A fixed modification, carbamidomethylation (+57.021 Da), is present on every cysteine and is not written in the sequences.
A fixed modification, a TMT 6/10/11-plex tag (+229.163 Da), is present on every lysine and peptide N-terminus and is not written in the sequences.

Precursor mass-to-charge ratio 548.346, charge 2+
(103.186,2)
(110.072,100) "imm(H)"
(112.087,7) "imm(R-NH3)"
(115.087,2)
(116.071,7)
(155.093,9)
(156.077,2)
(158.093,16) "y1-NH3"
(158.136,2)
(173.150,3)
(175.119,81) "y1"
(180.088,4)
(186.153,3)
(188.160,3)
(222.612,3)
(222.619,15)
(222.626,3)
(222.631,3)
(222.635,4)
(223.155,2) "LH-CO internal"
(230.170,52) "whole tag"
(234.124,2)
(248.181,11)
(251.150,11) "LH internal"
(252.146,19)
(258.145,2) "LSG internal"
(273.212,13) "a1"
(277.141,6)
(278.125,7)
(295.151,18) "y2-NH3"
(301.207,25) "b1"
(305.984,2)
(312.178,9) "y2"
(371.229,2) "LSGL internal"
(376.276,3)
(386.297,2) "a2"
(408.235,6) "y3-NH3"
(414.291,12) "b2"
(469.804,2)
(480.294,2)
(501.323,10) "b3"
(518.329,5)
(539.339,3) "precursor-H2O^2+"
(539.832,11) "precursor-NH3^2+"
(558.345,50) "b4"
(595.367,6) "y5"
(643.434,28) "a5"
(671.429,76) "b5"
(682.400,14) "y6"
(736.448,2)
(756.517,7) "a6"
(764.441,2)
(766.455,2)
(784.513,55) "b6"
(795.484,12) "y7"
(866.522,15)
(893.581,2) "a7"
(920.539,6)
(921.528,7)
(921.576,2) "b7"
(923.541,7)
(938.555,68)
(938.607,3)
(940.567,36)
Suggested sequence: ALSGLLHR, very strong
Mods: only the fixed ones; Monoisotopic mass: 1094.6763 Da; Intensity explained: 70%; From protein: Trifunctional enzyme subunit beta, mitochondrial (Hadhb, Q99JY0); Residues: 84-91; Species: Mus musculus; Precursor neutral mass: 1094.677 Da; Peptide ends: one end was not made by the enzyme

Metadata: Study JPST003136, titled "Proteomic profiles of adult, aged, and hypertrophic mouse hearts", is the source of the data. Source organism: Mus musculus. The study examines how protein isoform usage in the mouse heart changes with age and with isoproterenol-induced pathological hypertrophy, compared with the fetal gene program. Adult and aged mice of both sexes received saline or isoproterenol by osmotic pump for 7 or 14 days. Left ventricle proteomes were multiplexed with TMT 10-plex. Experimental condition: strain: C57BL/6J; material: heart left ventricle. The digestion used trypsin. Instrument = Q Exactive; fragmentation = HCD.